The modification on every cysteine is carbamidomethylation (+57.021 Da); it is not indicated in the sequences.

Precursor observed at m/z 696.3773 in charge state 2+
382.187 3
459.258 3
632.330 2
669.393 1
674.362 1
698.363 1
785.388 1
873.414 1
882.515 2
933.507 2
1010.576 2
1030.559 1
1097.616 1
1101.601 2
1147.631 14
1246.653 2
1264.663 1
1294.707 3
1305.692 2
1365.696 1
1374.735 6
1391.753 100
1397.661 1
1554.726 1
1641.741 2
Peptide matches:
1. PFHQGRPLPASGK (99%)
Mods: none; Molecular formula: C63H98N20O16; Error: -5.0 ppm; Matched intensity: 84%; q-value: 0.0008; From protein: Actin-like protein 8 (ACTL8, Q9H568); Position in protein: 159-171; Residues the ladder does not order: G5-R6, P7-L8, S11-K13
Ions assigned:
| m/z | ion |
|---|---|
| 1391.753 | parent |
| 1147.631 | y11 |
| 459.258 | y5 |
| 1294.707 | y12 |
| 382.187 | b3 |
| 882.515 | y9 |
| 1101.601 | b10 |
| 1010.576 | y10 |
| 933.507 | b8 |
| 669.393 | y7 |
| 1030.559 | b9 |

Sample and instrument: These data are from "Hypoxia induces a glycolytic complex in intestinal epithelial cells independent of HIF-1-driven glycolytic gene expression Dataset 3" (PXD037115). The sample was taken from Homo sapiens. Sample details: strain: Caco-2; material: cells. Enzyme: trypsin. Measured on Q Exactive. Fragments with a clear isotope pattern were recalculated as singly charged ions.